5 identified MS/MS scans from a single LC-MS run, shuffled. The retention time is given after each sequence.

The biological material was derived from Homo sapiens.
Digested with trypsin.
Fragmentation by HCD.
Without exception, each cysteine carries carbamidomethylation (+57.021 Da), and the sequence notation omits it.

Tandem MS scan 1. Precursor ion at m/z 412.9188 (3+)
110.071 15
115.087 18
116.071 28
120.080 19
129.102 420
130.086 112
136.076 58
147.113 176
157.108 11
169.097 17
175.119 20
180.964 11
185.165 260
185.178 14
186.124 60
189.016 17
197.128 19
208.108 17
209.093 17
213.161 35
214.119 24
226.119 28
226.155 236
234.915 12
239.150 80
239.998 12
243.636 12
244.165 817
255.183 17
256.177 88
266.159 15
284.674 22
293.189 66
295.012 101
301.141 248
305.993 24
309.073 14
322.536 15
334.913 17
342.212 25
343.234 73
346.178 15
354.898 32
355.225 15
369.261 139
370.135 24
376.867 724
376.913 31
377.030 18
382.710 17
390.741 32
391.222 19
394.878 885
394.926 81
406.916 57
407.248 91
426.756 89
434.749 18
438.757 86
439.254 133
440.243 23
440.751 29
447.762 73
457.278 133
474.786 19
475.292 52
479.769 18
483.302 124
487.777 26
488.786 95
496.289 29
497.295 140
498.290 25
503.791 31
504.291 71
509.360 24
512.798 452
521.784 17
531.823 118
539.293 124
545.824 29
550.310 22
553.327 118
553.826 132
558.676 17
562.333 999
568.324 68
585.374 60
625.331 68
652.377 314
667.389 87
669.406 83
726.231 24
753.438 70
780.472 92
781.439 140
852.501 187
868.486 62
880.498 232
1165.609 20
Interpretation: IVRPADKNVPK [secure]
Marked peaks: 129.102 [y1-H2O], 130.086 [y1-NH3], 147.113 [y1], 169.097 [int PA], 185.165 [a2], 186.124 [int NV-CO], 197.128 [int VP], 213.161 [b2], 214.119 [int NV], 226.155 [y2-H2O], 244.165 [y2], 256.177 [int VR], 284.674 [y5-NH3 2+], 293.189 [y5 2+], 342.212 [int KNV], 343.234 [y3], 369.261 [b3], 390.741 [b7 2+], 406.916 [parent-H2O 3+], 407.248 [parent-NH3 3+], 434.749 [y8 2+], 438.757 [b8-H2O 2+], 447.762 [b8 2+], 457.278 [y4], 488.786 [b9-NH3 2+], 497.295 [b9 2+], 503.791 [y9-H2O 2+], 504.291 [y9-NH3 2+], 512.798 [y9 2+], 545.824 [b10 2+], 553.327 [y10-H2O 2+], 553.826 [y10-NH3 2+], 562.333 [y10 2+], 585.374 [y5], 625.331 [int PADKNV], 652.377 [b6], 780.472 [b7], 868.486 [y8]
Elution time: 20.9 minutes

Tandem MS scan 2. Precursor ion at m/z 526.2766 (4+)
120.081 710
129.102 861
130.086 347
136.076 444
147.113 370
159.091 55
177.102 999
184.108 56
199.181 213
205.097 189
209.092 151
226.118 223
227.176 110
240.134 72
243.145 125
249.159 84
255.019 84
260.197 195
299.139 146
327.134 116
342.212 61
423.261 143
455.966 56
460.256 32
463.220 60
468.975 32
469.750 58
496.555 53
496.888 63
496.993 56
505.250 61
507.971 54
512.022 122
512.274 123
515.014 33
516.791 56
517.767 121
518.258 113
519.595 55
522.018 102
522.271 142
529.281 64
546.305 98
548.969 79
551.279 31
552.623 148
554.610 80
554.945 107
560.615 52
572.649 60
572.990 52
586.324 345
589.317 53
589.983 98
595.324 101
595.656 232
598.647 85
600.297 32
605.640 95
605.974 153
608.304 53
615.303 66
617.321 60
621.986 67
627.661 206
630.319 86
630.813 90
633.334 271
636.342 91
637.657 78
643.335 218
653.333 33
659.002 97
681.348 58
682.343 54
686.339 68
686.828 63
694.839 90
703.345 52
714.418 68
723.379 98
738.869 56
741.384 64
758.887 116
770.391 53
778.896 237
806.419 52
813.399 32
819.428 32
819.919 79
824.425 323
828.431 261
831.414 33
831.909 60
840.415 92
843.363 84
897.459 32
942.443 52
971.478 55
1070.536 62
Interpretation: GFNKVWREQNEKYYLK [secure]
Marked peaks: 120.081 [imm F], 129.102 [y1-H2O], 130.086 [y1-NH3], 136.076 [imm Y], 147.113 [y1], 159.091 [imm W], 177.102 [a2], 205.097 [b2], 243.145 [int NK], 260.197 [y2], 299.139 [int YY-CO], 327.134 [int YY], 342.212 [int NKV], 423.261 [y3], 512.022 [y15 4+], 512.274 [y15 4+ isotope], 519.595 [y11 3+], 522.018 [parent-NH3 4+], 522.271 [parent-NH3 4+ isotope], 529.281 [b5-NH3], 546.305 [b5], 552.623 [y12 3+], 560.615 [b13 3+], 586.324 [y4], 595.324 [y13 3+], 630.319 [b10 2+], 633.334 [y14 3+], 694.839 [b11 2+], 714.418 [y5], 758.887 [b12 2+], 778.896 [y11 2+], 819.428 [y12-H2O 2+], 819.919 [y12-NH3 2+], 828.431 [y12 2+], 831.414 [b13-H2O 2+], 831.909 [b13-NH3 2+], 840.415 [b13 2+]
Elution time: 38.0 minutes

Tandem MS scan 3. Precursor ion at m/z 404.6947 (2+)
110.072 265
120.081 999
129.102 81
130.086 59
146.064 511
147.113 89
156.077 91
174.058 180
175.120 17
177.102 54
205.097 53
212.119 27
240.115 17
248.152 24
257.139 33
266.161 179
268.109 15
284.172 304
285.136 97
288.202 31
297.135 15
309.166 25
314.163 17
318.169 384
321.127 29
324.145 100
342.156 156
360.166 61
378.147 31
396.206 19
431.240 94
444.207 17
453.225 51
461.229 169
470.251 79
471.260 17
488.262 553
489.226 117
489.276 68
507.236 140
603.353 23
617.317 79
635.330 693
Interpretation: [+42.0106]-MFGFHK [secure]
Marked peaks: 110.072 [imm H], 120.081 [imm F], 129.102 [y1-H2O], 130.086 [y1-NH3], 146.064 [a1], 147.113 [y1], 174.058 [b1], 177.102 [int FG-CO], 205.097 [int FG], 257.139 [int FH-CO], 266.161 [y2-H2O], 284.172 [y2], 285.136 [int FH], 318.169 [y5 2+], 321.127 [b2], 342.156 [int GFH], 378.147 [b3], 431.240 [y3], 470.251 [y4-H2O], 488.262 [y4], 489.226 [int FGFH], 635.330 [y5]
Elution time: 45.5 minutes

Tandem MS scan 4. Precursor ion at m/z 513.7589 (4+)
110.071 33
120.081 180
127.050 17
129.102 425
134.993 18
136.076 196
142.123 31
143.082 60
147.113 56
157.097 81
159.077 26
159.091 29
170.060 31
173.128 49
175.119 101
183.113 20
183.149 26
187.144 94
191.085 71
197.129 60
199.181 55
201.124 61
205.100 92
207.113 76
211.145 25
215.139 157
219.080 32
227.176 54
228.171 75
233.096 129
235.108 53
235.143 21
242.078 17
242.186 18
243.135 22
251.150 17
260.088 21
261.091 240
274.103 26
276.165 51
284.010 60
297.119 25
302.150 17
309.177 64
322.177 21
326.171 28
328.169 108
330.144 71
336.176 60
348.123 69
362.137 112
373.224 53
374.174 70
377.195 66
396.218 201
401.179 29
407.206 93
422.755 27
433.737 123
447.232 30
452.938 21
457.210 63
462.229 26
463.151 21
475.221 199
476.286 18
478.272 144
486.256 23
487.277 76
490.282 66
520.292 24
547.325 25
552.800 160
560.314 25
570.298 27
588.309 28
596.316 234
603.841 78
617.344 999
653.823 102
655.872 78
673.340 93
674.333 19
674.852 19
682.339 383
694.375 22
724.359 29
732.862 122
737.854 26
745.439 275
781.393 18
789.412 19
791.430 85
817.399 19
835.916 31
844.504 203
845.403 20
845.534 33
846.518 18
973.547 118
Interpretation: LTMELTGDSMEVKPIMTR [secure]
Marked peaks: 159.077 [int TG], 175.119 [y1], 183.149 [int PI-CO], 187.144 [a2], 191.085 [int SM-CO], 197.129 [b2-H2O], 205.100 [int TM-CO], 211.145 [int PI], 215.139 [b2], 219.080 [int SM], 228.171 [int VK], 233.096 [int TM], 242.078 [int GDS-H2O], 243.135 [int EL], 260.088 [int GDS], 261.091 [int ME], 274.103 [int TGD], 276.165 [y2], 309.177 [y5 2+], 328.169 [b3-H2O], 348.123 [int SME], 362.137 [int TME], 373.224 [y6 2+], 374.174 [int MEL], 407.206 [y3], 422.755 [y7 2+], 457.210 [b4-H2O], 463.151 [int DSME], 475.221 [b4], 478.272 [y8-H2O 2+], 487.277 [y8 2+], 520.292 [y4], 552.800 [y9 2+], 560.314 [a5], 570.298 [b5-H2O], 588.309 [b5], 596.316 [y10 2+], 617.344 [y5], 653.823 [y11 2+], 673.340 [y12-H2O 2+], 682.339 [y12 2+], 724.359 [y13-NH3 2+], 732.862 [y13 2+], 745.439 [y6], 789.412 [y14 2+], 844.504 [y7], 845.403 [y15-NH3 2+], 973.547 [y8]
Elution time: 49.8 minutes

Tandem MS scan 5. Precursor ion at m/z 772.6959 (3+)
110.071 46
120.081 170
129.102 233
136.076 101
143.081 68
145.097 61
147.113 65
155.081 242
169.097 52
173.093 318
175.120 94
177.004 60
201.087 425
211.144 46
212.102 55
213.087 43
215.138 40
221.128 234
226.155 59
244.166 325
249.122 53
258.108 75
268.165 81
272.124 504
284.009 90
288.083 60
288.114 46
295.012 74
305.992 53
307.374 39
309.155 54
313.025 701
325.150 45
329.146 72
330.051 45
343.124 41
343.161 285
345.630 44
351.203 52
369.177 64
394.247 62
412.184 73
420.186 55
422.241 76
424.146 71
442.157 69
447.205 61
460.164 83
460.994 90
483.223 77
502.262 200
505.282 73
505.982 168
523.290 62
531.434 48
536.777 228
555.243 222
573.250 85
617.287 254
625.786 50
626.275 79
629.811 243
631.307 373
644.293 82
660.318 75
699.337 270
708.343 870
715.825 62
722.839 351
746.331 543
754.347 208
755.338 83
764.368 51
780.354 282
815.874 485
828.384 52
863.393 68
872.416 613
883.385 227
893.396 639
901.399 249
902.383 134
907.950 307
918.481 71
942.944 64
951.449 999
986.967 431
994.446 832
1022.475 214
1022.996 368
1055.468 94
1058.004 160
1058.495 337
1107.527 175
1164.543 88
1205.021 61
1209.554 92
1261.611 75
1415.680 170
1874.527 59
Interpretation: ATDGDLAQEPGPGLTFEDSGNPK [secure]
Marked peaks: 120.081 [imm F], 129.102 [y1-H2O], 145.097 [a2], 147.113 [y1], 155.081 [b2-H2O], 173.093 [b2], 212.102 [int NP], 215.138 [int LT], 221.128 [int TF-CO], 226.155 [y2-H2O], 244.166 [y2], 249.122 [int TF], 258.108 [int QE], 268.165 [int PGL], 288.083 [int DGD], 288.114 [b3], 309.155 [int PGPG], 329.146 [int AQE], 412.184 [int QEPG], 422.241 [int PGPGL], 442.157 [b5-H2O], 447.205 [y8 2+], 460.164 [b5], 502.262 [y5], 523.290 [int PGPGLT], 555.243 [b6-H2O], 573.250 [b6], 617.287 [y6], 626.275 [b7-H2O], 631.307 [y12 2+], 644.293 [b7], 699.337 [y14-H2O 2+], 708.343 [y14 2+], 746.331 [y7], 754.347 [b8-H2O], 828.384 [y16-NH3 2+], 863.393 [y17-H2O 2+], 872.416 [y17 2+], 883.385 [b9-H2O], 893.396 [y8], 901.399 [b9], 994.446 [y9], 1055.468 [b11], 1107.527 [y10], 1164.543 [y11], 1209.554 [b13], 1261.611 [y12], 1415.680 [y14]
Elution time: 43.2 minutes